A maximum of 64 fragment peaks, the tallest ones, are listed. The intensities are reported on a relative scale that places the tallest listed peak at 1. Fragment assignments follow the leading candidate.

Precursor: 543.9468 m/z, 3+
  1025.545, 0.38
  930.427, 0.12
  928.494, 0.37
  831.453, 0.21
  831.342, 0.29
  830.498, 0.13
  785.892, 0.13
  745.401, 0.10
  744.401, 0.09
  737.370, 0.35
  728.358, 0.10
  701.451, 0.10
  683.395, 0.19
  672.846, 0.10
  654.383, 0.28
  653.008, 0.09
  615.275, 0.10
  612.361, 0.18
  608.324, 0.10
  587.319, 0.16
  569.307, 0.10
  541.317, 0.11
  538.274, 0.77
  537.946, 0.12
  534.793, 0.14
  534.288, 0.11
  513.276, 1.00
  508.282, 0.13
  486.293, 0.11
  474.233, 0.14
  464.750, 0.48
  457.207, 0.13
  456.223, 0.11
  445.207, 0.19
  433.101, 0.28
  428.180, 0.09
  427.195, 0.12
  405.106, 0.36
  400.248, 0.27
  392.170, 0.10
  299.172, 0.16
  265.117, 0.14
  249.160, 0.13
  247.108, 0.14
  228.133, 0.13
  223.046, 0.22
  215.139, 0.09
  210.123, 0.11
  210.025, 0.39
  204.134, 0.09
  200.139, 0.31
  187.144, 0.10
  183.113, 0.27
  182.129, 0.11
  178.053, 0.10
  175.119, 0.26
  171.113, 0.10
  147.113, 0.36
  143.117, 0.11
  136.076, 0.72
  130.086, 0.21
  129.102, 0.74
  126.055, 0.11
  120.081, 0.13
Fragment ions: y1 at 175.119, int. ALN at 299.172, y7^2 at 400.248, b8-NH3^2 at 457.207, y9^2 at 508.282, precursor-H2O^3 at 537.946, precursor-NH3^3 at 538.274, y4-NH3 at 541.317, y11^2 at 608.324, y5-NH3 at 612.361, b5 at 615.275, y12^2 at 672.846, y6-NH3 at 683.395, b13^2 at 728.358, y13^2 at 737.370, b7 at 831.342, b8 at 930.427
Candidate: REEAESEVAALNRR - very strong, 99%
Calculated mass: 1628.8230 Da; Share of listed intensity explained: 25%; Bond coverage: 7 of 13; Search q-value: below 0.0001; Measured neutral mass: 1628.819 Da

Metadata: The origin of the sample is Drosophila melanogaster. Sample conditions: material: whole larvae lysate; extract: anti-Myc immunoprecipitation. Digested with trypsin. The spectra were recorded on Q Exactive.